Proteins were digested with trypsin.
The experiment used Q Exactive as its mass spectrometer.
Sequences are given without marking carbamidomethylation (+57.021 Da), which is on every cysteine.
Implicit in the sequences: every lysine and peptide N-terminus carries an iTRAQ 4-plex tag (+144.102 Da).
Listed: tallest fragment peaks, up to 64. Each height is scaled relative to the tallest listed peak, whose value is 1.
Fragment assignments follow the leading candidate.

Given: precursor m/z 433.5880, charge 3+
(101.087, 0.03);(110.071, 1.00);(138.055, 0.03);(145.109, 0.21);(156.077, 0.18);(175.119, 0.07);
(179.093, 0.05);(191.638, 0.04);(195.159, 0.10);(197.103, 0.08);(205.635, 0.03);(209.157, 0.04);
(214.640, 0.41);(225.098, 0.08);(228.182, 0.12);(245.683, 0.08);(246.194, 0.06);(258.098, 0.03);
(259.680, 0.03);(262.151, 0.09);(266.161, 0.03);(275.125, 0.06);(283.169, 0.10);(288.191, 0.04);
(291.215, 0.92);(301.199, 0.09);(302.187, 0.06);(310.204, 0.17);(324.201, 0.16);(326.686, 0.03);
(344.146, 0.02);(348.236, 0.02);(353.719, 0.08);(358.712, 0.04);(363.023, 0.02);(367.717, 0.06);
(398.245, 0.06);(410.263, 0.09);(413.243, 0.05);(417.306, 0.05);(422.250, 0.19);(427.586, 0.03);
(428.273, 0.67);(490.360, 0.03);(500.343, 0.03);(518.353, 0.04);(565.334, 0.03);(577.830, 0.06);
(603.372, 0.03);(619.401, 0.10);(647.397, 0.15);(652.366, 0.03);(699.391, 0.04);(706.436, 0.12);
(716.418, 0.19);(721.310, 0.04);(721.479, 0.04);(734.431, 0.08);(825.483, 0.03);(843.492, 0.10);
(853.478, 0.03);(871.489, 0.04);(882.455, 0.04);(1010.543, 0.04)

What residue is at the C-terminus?
K, lysine.

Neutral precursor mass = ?
Using (m/z − 1.00728) × 3, the mass is 1297.742 Da.

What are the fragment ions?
{"291.22": "y1+ +K", "428.27": "y2+ +H", "214.64": "y2++", "565.33": "y3+ +H", "283.17": "y3++", "652.37": "y4+ +S", "326.69": "y4++", "882.46": "y6+ +TE", "417.31": "b1+ +K", "209.16": "b1++", "518.35": "b2+ +T", "259.68": "b2++", "647.40": "b3+ +E", "324.20": "b3++", "734.43": "b4+ +S", "367.72": "b4++", "871.49": "b5+ +H", "410.26": "y2-H2O+", "500.34": "b2-H2O+", "716.42": "b4-H2O+", "358.71": "b4-H2O++", "853.48": "b5-H2O+", "490.36": "a2+", "619.40": "a3+", "706.44": "a4+", "843.49": "a5+", "427.59": "p-H2O+++", "197.10": "internal-SH-CO", "225.10": "internal-SH", "275.13": "internal-HH", "110.07": "immonium H", "145.11": "whole tag"}

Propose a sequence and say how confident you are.
KTESHHK 0.99